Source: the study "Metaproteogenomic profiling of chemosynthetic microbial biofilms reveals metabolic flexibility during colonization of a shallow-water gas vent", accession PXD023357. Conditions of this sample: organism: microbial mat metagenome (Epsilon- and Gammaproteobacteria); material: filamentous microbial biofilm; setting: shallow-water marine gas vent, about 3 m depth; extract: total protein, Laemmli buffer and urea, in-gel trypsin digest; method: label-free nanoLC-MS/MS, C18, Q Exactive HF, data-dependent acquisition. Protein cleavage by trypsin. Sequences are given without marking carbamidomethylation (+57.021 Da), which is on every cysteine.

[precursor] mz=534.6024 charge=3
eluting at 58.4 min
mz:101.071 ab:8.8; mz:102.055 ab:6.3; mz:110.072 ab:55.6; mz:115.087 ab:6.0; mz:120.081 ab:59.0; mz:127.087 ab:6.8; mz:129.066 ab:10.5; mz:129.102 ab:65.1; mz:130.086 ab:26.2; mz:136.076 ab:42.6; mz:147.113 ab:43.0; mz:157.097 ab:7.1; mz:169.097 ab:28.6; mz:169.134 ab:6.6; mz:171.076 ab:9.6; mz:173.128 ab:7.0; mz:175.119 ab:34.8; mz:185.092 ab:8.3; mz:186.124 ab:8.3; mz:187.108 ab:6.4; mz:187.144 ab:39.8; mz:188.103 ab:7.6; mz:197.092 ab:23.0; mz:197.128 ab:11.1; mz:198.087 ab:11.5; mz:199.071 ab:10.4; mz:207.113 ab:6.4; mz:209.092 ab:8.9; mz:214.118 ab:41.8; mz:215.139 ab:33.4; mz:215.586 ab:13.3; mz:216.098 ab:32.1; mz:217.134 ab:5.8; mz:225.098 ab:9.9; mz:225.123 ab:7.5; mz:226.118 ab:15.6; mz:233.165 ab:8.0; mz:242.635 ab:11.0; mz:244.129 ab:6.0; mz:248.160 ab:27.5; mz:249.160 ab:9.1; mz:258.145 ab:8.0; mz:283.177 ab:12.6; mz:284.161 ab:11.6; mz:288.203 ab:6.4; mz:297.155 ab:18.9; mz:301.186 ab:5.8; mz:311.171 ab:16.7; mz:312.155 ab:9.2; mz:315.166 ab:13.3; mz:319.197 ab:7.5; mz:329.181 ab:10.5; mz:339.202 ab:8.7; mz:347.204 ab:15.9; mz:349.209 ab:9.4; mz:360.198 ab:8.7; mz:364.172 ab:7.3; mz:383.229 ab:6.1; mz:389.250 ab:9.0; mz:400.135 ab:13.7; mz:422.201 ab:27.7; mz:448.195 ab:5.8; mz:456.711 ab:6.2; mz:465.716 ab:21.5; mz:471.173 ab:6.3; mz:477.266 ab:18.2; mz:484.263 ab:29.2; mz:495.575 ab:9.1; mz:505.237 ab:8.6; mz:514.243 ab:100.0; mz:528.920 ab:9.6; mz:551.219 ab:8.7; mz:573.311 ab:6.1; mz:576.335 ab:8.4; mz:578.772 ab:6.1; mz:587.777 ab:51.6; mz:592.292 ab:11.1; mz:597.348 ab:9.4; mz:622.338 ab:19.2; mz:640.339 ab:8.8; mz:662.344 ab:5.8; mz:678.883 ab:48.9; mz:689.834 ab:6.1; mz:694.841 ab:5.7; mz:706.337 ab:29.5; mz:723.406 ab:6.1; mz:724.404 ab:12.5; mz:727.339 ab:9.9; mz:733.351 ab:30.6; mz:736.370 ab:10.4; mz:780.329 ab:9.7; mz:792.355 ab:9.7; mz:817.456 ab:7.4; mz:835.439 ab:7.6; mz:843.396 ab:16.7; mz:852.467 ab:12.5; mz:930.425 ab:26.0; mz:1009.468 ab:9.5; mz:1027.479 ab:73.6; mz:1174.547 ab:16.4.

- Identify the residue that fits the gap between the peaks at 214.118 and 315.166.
  The distance between the peaks is 101.048, which fits the residue mass of threonine (T), 101.048.

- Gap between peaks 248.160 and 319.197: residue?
  Between the peaks lies a gap of 71.037, matching alanine (A), for which the residue mass is 71.037.

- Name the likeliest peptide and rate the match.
  1) VNTLFPSHNDGTATK - confident, 99%

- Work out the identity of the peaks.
  110.072	imm. H
120.081	imm. F
129.102	y1-H2O
130.086	y1-NH3
147.113	y1
157.097	internal PS-CO
185.092	internal PS
186.124	a2
187.144	internal TL-CO
188.103	internal NT-CO
197.092	b2-NH3
197.128	internal TL-H2O
198.087	internal NT-H2O
214.118	b2
215.139	internal TL
216.098	internal NT
225.098	internal SH
248.160	y2
297.155	b3-H2O
301.186	y3-H2O
311.171	internal NTL-H2O
315.166	b3
319.197	y3
329.181	internal NTL
422.201	y8 2+
456.711	y9-H2O 2+
465.716	y9 2+
477.266	y5
505.237	y10-H2O 2+
514.243	y10 2+
551.219	internal PSHND
578.772	y11-H2O 2+
587.777	y11 2+
592.292	y6
694.841	y13 2+
706.337	y7
843.396	y8
930.425	y9
1009.468	y10-H2O
1027.479	y10
1174.547	y11

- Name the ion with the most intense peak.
  Ion y10 2+ is the peak at m/z 514.243: the last 10 residues (PSHNDGTATK), charge 2+.

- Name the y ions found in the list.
  y1, y2, y3, y5, y6, y7, y8, y9, y10, y11 and y13.

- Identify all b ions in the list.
  b2 and b3.